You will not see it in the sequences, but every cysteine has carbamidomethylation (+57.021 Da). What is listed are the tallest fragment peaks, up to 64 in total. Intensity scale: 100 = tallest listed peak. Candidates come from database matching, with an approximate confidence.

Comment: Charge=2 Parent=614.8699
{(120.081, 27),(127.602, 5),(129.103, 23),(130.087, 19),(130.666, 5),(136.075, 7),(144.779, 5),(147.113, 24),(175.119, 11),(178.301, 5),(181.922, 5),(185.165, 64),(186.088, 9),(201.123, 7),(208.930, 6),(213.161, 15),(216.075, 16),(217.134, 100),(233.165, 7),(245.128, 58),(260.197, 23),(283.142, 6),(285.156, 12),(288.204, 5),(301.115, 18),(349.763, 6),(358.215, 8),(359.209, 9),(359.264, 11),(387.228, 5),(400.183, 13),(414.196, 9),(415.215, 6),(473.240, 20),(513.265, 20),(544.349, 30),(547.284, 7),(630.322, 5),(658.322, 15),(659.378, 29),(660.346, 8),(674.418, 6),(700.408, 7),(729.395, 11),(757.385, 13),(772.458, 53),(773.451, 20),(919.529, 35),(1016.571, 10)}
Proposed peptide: LVPFLDGQVIK
Confidence in the match: 99%
Could also be: nothing close
Modified residues: none; Chemical formula: C59H97N13O15; Theoretical neutral mass: 1227.7227 Da; Share of listed intensity explained: 75%; Bond coverage: 8 of 10; Protein match: Ribosome maturation factor RimM (rimM, B4EUW5); Species: Proteus mirabilis
Peak assignments: 147.113 (y1 +K), 260.197 (y2 +I), 359.264 (y3 +V), 544.349 (y5 +GQ), 659.378 (y6 +D), 772.458 (y7 +L), 919.529 (y8 +F), 1016.571 (y9 +P), 213.161 (b2 +LV), 129.103 (y1-H2O), 130.087 (y1-NH3), 185.165 (a2), 186.088 (GQ internal), 217.134 (PF-CO internal), 245.128 (PF internal), 285.156 (GQV internal), 301.115 (DGQ internal), 358.215 (PFL internal), 400.183 (DGQV internal), 414.196 (LDGQ internal), 473.240 (PFLD internal), 658.322 (PFLDGQ internal), 120.081 (F immonium)

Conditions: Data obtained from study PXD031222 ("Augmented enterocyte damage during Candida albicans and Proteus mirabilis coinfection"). Organisms in this study: Candida albicans and Proteus mirabilis HI4320. Digestion protease: trypsin. Data were collected on Q Exactive HF.